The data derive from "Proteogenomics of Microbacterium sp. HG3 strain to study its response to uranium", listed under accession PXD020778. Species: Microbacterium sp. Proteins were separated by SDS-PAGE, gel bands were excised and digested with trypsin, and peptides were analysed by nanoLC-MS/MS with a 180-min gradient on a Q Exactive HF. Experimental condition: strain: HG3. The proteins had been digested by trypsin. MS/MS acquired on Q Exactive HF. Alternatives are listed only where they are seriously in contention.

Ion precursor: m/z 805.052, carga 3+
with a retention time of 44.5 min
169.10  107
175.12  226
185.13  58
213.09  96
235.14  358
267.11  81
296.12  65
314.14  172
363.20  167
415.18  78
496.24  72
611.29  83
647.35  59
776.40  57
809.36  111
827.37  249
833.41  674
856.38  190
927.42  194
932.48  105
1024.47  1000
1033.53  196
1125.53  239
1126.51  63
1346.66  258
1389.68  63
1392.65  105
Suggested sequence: EHPGTFASPPPAVTPASSAASYDR
Estimated probability: 90%
Modifications: none | Formula: C106H157N29O36 | Theoretical neutral mass: 2412.1346 Da | Share of listed intensity explained: 55% | Backbone bonds with an ion: 9 of 23 | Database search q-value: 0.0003
Peak assignments:
m/z 169.10: internal-PA
m/z 175.12: y1
m/z 267.11: b2
m/z 363.20: internal-PPPA
m/z 611.29: y5
m/z 809.36: b8-H2O
m/z 827.37: b8
m/z 856.38: y8
m/z 927.42: y9
m/z 1024.47: y10
m/z 1125.53: y11
m/z 1389.68: b14
m/z 1392.65: y14